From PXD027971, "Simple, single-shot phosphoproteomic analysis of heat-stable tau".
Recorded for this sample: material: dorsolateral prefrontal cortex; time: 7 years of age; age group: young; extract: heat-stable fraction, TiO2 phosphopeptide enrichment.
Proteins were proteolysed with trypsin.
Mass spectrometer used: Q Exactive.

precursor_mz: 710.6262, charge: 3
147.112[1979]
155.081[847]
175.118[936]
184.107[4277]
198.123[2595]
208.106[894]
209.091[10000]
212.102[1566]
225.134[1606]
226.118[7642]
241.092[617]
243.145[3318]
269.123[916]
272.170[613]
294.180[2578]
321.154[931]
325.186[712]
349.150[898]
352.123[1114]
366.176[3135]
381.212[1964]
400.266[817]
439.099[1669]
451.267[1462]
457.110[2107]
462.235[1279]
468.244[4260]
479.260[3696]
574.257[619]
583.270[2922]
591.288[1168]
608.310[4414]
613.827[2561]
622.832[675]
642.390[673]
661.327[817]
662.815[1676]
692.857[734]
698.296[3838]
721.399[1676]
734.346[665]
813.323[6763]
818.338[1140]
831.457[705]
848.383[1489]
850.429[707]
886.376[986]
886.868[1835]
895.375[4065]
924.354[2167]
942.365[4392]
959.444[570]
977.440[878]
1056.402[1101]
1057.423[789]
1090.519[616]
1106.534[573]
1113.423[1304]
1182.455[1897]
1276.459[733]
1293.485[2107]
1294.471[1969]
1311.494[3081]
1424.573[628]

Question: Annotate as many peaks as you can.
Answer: 226.118 is b(2)-NH3; 813.323 is y(7); 608.310 is b(6); 942.365 is y(8); 184.107 is internal PN-CO; 468.244 is y(4); 895.375 is y(17)-H3PO4^2; 698.296 is y(6); 479.260 is internal PGPNI; 243.145 is b(2); 366.176 is internal PGPN; 1311.494 is y(12)-H3PO4; 583.270 is y(5); 294.180 is y(2); 924.354 is y(8)-H2O; 147.112 is y(1); 381.212 is y(3); 1182.455 is y(11)-H3PO4; 721.399 is b(7); 225.134 is b(2)-H2O; 212.102 is internal PN; 1113.423 is y(10); 591.288 is b(6)-NH3; 818.338 is y(15)-H3PO4^2; 1056.402 is y(9); 269.123 is internal GPN; 155.081 is internal PG; 1057.423 is b(10)-NH3; 325.186 is internal PNI; 1424.573 is y(13)-H3PO4; 1090.519 is b(11)-H3PO4

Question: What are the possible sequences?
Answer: NKPGPNIES(ph)GNEDDDSSFK (prob. 0.99)

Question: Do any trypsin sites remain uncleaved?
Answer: None were missed.

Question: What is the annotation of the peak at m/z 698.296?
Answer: Ion y(6) is the peak at m/z 698.296: the last 6 residues (DDSSFK), charge 1+.

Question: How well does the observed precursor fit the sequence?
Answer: By calculation the m/z is 710.6268, which means an error of -0.9 ppm.

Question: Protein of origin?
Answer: Eukaryotic translation initiation factor 5B (EIF5B, A0A5F7ZUP7, Macaca mulatta), residues 206 to 224; the same sequence is also encoded elsewhere (other genes: 1).